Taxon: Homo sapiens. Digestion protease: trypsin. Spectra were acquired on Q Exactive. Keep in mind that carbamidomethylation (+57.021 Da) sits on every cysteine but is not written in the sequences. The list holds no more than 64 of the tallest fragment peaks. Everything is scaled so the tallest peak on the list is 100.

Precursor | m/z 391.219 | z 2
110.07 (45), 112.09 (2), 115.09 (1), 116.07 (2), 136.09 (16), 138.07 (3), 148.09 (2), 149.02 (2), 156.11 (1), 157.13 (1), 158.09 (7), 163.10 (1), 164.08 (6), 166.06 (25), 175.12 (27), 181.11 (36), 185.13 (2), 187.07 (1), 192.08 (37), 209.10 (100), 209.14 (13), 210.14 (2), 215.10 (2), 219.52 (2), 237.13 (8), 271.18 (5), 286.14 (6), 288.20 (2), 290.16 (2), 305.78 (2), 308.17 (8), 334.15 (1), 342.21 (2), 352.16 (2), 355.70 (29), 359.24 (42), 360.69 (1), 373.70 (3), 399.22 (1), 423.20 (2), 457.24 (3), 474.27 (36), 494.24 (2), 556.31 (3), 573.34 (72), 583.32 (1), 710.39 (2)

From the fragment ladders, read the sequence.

In neutral form, the 2+ precursor at m/z 391.219 has a mass of 780.423 Da.

y ladder from the C-terminus, baseline water + proton = 19.018:
y1 175.12: +156.10 = R
y2 288.20: +113.08 = L/I
y3 359.24: +71.04 = A
y4 474.27: +115.03 = D
y5 573.34: +99.07 = V
y6 710.39: +137.05 = H
Going from the last y ion to the whole peptide (MH+): 71.04 = A

b ladder as read from the N-terminus, with a proton (1.007) as the base:
b2 209.10: +208.09 = a gap, perhaps A + H
b3 308.17: +99.07 = V
b4 423.20: +115.03 = D
b5 494.24: +71.04 = A
Delta (MH+ - H2O - last b): 269.18 = a gap, perhaps L/I + R

The peptide in the match is AHVDALR, at 780.424 Da by calculation. The mass differences alone cannot distinguish L from I.

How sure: firm
Assigned peaks: 110.07 H immonium, 112.09 R-NH3 immonium, 157.13 int(AL-CO), 158.09 y1-NH3, 175.12 y1, 181.11 a2, 185.13 int(AL), 187.07 int(DA), 209.10 b2, 215.10 int(VD), 237.13 int(HV), 271.18 y2-NH3, 286.14 int(VDA), 288.20 y2, 290.16 b3-H2O, 308.17 b3, 342.21 y3-NH3, 352.16 int(HVD), 355.70 y6++, 359.24 y3, 399.22 int(VDAL), 423.20 b4, 457.24 y4-NH3, 474.27 y4, 494.24 b5, 556.31 y5-NH3, 573.34 y5, 710.39 y6